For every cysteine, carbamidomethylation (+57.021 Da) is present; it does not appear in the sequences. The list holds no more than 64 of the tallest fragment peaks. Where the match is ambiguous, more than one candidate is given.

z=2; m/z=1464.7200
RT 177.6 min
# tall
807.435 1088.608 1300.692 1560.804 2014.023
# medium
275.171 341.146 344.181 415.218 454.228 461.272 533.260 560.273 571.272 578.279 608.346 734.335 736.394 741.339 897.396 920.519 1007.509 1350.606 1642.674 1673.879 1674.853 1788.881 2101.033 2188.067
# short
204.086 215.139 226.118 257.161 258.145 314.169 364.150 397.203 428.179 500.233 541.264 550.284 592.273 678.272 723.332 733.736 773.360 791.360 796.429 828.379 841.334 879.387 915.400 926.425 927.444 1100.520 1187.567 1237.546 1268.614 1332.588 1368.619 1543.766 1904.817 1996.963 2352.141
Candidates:
* TLEAYYSSPQDLPYPDPAIAQFSVQK, probability 0.99
Modifications: none
Chemical formula: C135H198N30O43
Precursor error: +0.9 ppm
Explained intensity: 85%
Source protein: Heat shock 70 kDa protein 4 (HSPA4, P34932)
Position in protein: 441-466
Protein's organism: Homo sapiens
Measured neutral mass: 2927.425 Da
Identified fragments:
| m/z | ion |
|---|---|
| 215.139 | b2 |
| 226.118 | internal PQ |
| 257.161 | y2-H2O |
| 258.145 | y2-NH3 |
| 275.171 | y2 |
| 314.169 | internal LEA |
| 341.146 | internal PQD |
| 344.181 | b3 |
| 364.150 | internal EAY |
| 397.203 | b4-H2O |
| 415.218 | b4 |
| 428.179 | internal SPQD |
| 454.228 | internal PQDL |
| 461.272 | y4 |
| 550.284 | a5 |
| 560.273 | b5-H2O |
| 578.279 | b5 |
| 608.346 | y5 |
| 723.332 | b6-H2O |
| 736.394 | y6 |
| 741.339 | b6 |
| 807.435 | y7 |
| 828.379 | b7 |
| 897.396 | b8-H2O |
| 915.400 | b8 |
| 920.519 | y8 |
| 1007.509 | y18++ |
| 1088.608 | y10 |
| 1237.546 | b11-H2O |
| 1300.692 | y12 |
| 1350.606 | b12-H2O |
| 1368.619 | b12 |
| 1543.766 | y14-NH3 |
| 1560.804 | y14 |
| 1673.879 | y15 |
| 1788.881 | y16 |
| 1996.963 | y18-NH3 |
| 2014.023 | y18 |
| 2101.033 | y19 |
| 2188.067 | y20 |

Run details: The sample was obtained from Homo sapiens. Sample details: strain: OVISE; material: cultured cells; genotype: ARID1A mutant with tet-inducible wild-type ARID1A; treatment: vehicle (DMSO); time: 96 h; medium: RPMI 1640 with 10% fetal calf serum. Precursor fragmentation: HCD.